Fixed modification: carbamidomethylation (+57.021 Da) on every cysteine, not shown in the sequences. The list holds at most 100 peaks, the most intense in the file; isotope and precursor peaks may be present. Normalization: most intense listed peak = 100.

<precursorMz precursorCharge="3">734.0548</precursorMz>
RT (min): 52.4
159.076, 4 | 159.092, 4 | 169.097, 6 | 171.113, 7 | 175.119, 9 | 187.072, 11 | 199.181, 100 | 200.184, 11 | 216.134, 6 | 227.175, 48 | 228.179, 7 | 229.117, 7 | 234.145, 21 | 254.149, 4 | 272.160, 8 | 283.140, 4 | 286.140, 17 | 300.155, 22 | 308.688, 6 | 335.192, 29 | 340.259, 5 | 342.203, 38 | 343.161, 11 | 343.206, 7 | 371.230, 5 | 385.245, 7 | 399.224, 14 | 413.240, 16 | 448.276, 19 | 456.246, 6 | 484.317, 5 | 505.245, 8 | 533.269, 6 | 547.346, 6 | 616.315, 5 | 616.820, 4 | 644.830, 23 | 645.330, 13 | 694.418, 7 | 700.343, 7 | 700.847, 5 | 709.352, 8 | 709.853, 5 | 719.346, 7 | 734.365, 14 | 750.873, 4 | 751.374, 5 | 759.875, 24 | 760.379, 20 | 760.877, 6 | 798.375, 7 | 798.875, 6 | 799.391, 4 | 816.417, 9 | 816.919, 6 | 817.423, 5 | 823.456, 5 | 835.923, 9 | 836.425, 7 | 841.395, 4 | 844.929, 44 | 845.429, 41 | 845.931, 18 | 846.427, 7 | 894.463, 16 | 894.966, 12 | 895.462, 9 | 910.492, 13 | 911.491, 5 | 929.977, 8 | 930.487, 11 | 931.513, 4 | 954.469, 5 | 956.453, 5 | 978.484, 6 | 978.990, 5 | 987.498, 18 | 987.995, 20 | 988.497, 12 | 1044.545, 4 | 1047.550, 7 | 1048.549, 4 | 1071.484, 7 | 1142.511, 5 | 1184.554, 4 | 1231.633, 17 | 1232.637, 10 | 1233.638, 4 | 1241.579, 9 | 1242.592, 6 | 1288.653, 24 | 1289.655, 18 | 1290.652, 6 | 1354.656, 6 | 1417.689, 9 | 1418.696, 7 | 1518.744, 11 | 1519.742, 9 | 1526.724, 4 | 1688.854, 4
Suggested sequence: LLDAVGLTEGPSHSEFVLTSK [very strong, 99%]
Bonds covered: 17 of 20
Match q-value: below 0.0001
From protein: ATP-grasp domain-containing protein (FRAAL4687, Q0RGQ7)
Species: Frankia alni
Interpreted peaks: 159.076 -> int DA-CO; 159.092 -> y3-H2O(2+); 171.113 -> int AV; 187.072 -> int DA; 199.181 -> a2; 200.184 -> a2 isotope; 216.134 -> y2-H2O; 227.175 -> b2; 228.179 -> b2 isotope; 229.117 -> int LD; 234.145 -> y2; 254.149 -> int GLT-H2O; 272.160 -> int GLT; 286.140 -> int DAV; 300.155 -> int LDA; 335.192 -> y3; 342.203 -> b3; 343.161 -> int DAVG; 343.206 -> b3 isotope; 371.230 -> int VGLT; 385.245 -> a4; 399.224 -> int LDAV; 413.240 -> b4; 448.276 -> y4; 547.346 -> y5; 616.315 -> y11(2+); 616.820 -> y11(2+) isotope; 644.830 -> y12(2+); 645.330 -> y12(2+) isotope; 694.418 -> y6; 700.343 -> y13-H2O(2+); 700.847 -> y13-H2O(2+) isotope; 709.352 -> y13(2+); 709.853 -> y13(2+) isotope; 750.873 -> y14-H2O(2+); 751.374 -> y14-H2O(2+) isotope; 759.875 -> y14(2+); 760.379 -> y14(2+) isotope; 760.877 -> y14(2+) 2nd isotope; 816.417 -> y15(2+); 816.919 -> y15(2+) isotope; 817.423 -> y15(2+) 2nd isotope; 823.456 -> y7; 835.923 -> y16-H2O(2+); 836.425 -> y16-H2O(2+) isotope; 844.929 -> y16(2+); 845.429 -> y16(2+) isotope; 845.931 -> y16(2+) 2nd isotope; 846.427 -> y16(2+) 3rd isotope; 894.463 -> y17(2+); 894.966 -> y17(2+) isotope; 895.462 -> y17(2+) 2nd isotope; 910.492 -> y8; 911.491 -> y8 isotope; 929.977 -> y18(2+); 930.487 -> y18(2+) isotope; 978.484 -> y19-H2O(2+); 978.990 -> y19-H2O(2+) isotope; 987.498 -> y19(2+); 987.995 -> y19(2+) isotope; 988.497 -> y19(2+) 2nd isotope; 1047.550 -> y9; 1048.549 -> y9 isotope; 1231.633 -> y11; 1232.637 -> y11 isotope; 1233.638 -> y11 2nd isotope; 1288.653 -> y12; 1289.655 -> y12 isotope; 1290.652 -> y12 2nd isotope; 1417.689 -> y13; 1418.696 -> y13 isotope; 1518.744 -> y14; 1519.742 -> y14 isotope; 1688.854 -> y16

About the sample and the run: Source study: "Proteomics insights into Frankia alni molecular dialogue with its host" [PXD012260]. This one is from Frankia alni ACN14a. The protease here was trypsin. Instrument = Q Exactive.